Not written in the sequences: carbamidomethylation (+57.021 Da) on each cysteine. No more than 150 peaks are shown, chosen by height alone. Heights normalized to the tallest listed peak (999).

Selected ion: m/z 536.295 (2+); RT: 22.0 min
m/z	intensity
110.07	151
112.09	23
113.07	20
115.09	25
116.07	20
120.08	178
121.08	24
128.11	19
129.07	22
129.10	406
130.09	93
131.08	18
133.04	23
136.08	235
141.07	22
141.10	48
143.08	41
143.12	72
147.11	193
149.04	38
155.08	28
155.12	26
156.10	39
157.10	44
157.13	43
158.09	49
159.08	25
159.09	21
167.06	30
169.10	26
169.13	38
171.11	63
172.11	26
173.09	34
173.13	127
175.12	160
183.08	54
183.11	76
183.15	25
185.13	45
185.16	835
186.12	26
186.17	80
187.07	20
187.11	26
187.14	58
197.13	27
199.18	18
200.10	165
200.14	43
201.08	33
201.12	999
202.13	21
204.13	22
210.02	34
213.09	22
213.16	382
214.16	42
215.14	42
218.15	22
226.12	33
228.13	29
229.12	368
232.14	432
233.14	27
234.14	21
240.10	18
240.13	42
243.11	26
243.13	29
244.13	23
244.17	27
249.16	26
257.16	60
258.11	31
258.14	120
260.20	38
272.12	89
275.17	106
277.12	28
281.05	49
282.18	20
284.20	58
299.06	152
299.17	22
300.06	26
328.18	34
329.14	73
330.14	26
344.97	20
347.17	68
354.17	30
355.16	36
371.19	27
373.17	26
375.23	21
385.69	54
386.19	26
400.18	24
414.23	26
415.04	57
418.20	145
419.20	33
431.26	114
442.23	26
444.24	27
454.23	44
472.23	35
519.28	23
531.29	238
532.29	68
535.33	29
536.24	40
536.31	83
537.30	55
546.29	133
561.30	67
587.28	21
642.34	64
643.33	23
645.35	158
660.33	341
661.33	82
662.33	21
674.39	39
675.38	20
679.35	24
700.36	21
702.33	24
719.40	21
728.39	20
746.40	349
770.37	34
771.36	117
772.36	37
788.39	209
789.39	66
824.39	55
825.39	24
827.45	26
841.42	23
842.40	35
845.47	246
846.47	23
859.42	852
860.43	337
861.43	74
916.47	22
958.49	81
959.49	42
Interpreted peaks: 175.12 y1+ +R, 232.14 y2+ +G, 347.17 y3+ +D, 418.20 y4+ +A, 531.29 y5+ +L, 660.33 y6+ +E, 788.39 y7+ +Q, 859.42 y8+ +A, 958.49 y9+ +V, 213.16 b2+ +LV, 284.20 b3+ +A, 158.09 y1-NH3+, 330.14 y3-NH3+, 770.37 y7-H2O+, 771.36 y7-NH3+, 385.69 y7-H2O++, 841.42 y8-H2O+, 842.40 y8-NH3+, 185.16 a2+, 299.17 internal-VAQ, 329.14 internal-AQE, 371.19 internal-QEL, 442.23 internal-AQEL, 112.09 imm R-NH3, 186.17 a2+ iso1, 214.16 b2+ iso1, 233.14 y2+ iso1, 386.19 y7-H2O++ iso1, 419.20 y4+ iso1, 532.29 y5+ iso1, 661.33 y6+ iso1, 662.33 y6+ iso2, 772.36 y7-NH3+ iso1, 789.39 y7+ iso1, 860.43 y8+ iso1, 861.43 y8+ iso2, 959.49 y9+ iso1
Possible peptides:
#1 LVAQELADGR (very high, 99%)
Monoisotopic mass: 1070.5720 Da | Precursor neutral mass: 1070.575 Da

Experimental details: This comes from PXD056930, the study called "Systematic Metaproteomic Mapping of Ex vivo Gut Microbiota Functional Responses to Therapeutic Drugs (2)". Sample details: organism: human gut metagenome; material: feces (ex vivo cultured gut microbiota). The protease here was trypsin. The instrument was Orbitrap Exploris 480, and the fragmentation method was HCD.